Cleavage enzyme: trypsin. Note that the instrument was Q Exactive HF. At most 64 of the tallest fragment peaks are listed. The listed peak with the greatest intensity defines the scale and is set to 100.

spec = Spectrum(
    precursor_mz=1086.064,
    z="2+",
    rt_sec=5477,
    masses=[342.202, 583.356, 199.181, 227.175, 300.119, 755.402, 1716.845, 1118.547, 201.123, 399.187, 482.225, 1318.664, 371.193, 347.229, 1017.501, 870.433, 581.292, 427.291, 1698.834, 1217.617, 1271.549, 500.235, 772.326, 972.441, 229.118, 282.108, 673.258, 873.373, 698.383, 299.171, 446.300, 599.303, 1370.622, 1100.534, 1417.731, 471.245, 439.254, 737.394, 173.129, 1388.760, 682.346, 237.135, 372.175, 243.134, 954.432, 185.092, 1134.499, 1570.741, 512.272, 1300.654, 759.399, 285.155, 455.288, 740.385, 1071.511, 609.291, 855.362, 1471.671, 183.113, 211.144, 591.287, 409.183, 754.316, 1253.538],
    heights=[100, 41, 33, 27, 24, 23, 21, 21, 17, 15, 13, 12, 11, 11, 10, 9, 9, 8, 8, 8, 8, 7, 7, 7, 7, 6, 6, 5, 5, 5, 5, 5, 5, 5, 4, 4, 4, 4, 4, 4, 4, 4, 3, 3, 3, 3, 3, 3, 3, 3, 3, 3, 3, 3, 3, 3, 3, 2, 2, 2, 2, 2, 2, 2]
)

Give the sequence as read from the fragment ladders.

Neutral precursor mass: 2170.113 Da, from m/z 1086.064 at charge 2+.

y series, reading in from the C-terminus, initial value water plus a proton (19.018):
y? 347.229: +328.211 = a gap, left open
y? 446.300: +99.071 = V
y? 583.356: +137.056 = H
y? 698.383: +115.027 = maybe D
y? 755.402: +57.019 = G
y? 870.433: +115.031 = D
y? 1017.501: +147.068 = F
y? 1118.547: +101.046 = T
y? 1217.617: +99.070 = V
y? 1318.664: +101.047 = T
y? 1417.731: +99.067 = V
y? 1716.845: +299.114 = a gap, left open
Delta (MH+ - last y): 454.28 = a gap, left open

b ladder as read from the N-terminus, with a proton (1.007) as the base:
b2 227.175: +226.168 = maybe L/I + L/I
b3 342.202: +115.027 = D
b4 455.288: +113.086 = L/I

So far the sequence reads <gap 226.168>DL<gap 299.114>VTVTFDG<gap 115.027>HV<gap 328.211>, with masses in place of the unread parts. Read L as L or I.

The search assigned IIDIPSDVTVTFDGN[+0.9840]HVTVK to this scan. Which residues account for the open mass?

The gap of 226.168 is II, calculated 226.168.
The gap of 299.114 is PSD, calculated 299.112.
The gap of 115.027 is N[+0.9840], calculated 115.027.
The gap of 328.211 is TVK, calculated 328.211.
Its calculated mass is 2170.116 Da, and the precursor gives 2170.113.

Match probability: 0.99
Peak identities: y3 at 347.229 | y4 at 446.300 | y5 at 583.356 | y6 at 698.383 | y7 at 755.402 | y8 at 870.433 | y9 at 1017.501 | y10 at 1118.547 | y11 at 1217.617 | y12 at 1318.664 | y13 at 1417.731 | y16 at 1716.845 | b2 at 227.175 | b3 at 342.202 | b4 at 455.288 | y7-H2O at 737.394 | y10-H2O at 1100.534 | y12-H2O at 1300.654 | y16-H2O at 1698.834 | a2 at 199.181 | a4 at 427.291 | VT-CO internal at 173.129 | VT-H2O internal at 183.113 | PS internal at 185.092 | VT internal at 201.123 | IP internal at 211.144 | ID internal at 229.118 | HV internal at 237.135 | PSD-H2O internal at 282.108 | PSD internal at 300.119 | PSDV internal at 399.187 | GN[+0.9840]HV internal at 409.183 | IDIP internal at 439.254 | PSDVT internal at 500.235 | PSDVTV internal at 599.303